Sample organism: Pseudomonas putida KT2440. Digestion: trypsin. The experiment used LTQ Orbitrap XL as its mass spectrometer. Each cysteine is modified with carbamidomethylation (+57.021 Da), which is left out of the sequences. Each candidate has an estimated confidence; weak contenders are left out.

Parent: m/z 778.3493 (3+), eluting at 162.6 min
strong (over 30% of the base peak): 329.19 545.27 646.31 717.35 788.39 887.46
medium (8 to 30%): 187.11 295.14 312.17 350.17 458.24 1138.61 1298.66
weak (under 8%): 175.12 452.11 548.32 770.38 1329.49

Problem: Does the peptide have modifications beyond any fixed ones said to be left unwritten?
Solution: No modifications to list.

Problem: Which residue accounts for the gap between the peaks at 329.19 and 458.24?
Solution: Peak-to-peak difference 129.05; matches glutamate (E), residue mass 129.04.

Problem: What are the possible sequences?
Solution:
1) SVYSFCMCPGGTVVAATSEPGR (confidence 99%)

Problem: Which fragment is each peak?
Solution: y1 175.12; y3 329.19; y4 458.24; y5 545.27; y6 646.31; y7 717.35; y8 788.39; y9 887.46; y14 1298.66; b2 187.11; b3 350.17; y3-NH3 312.17; y8-H2O 770.38; int CMC 452.11

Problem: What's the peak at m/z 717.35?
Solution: The m/z 717.35 peak is y7, meaning the last 7 residues (ATSEPGR), charge 1+.

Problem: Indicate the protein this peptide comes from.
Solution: FAD-dependent protein C-terminal domain-containing protein (PP_1134, Q88NS1), residues 329 to 350.

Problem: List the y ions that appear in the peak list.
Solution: y1, y3, y4, y5, y6, y7, y8, y9 and y14.

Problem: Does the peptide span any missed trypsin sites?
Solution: Zero missed sites.